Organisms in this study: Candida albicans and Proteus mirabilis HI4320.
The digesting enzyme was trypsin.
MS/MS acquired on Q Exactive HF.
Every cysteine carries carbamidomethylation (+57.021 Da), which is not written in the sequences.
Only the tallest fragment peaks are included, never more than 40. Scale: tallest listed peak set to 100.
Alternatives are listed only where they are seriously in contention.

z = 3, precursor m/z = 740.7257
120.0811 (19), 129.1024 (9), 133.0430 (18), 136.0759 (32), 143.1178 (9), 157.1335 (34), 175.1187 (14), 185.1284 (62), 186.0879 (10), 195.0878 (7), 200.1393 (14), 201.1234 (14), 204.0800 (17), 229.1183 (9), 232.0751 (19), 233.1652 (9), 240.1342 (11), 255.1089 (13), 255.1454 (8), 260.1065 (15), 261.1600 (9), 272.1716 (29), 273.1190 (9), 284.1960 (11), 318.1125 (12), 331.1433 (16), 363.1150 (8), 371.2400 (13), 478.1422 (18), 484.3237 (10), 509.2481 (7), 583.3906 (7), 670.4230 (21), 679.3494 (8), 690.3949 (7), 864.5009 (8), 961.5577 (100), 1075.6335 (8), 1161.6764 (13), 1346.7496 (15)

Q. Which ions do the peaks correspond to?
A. 175.12 [y1+ +R], 272.17 [y2+ +P], 371.24 [y3+ +V], 484.32 [y4+ +I], 583.39 [y5+ +V], 670.42 [y6+ +S], 864.50 [y8+ +GH], 961.56 [y9+ +P], 1161.68 [y11+ +SL], 1346.75 [y13+ +GQ], 679.35 [y19+++], 185.13 [b2+ +LA], 284.20 [b3+ +V], 255.15 [y2-NH3+], 157.13 [a2+], 186.09 [int GQ], 195.09 [int GH], 201.12 [int SL], 204.08 [int CA-CO], 229.12 [int DI], 232.08 [int CA], 255.11 [int GQS-H2O], 260.11 [int VC], 273.12 [int GQS], 318.11 [int AMD], 331.14 [int AVC], 363.12 [int CAM], 478.14 [int CAMD], 133.04 [imm C(cam)]

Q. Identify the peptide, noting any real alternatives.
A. LAVCAMDIGQSLPGHSVIVPR
Conf.: near certain, 99%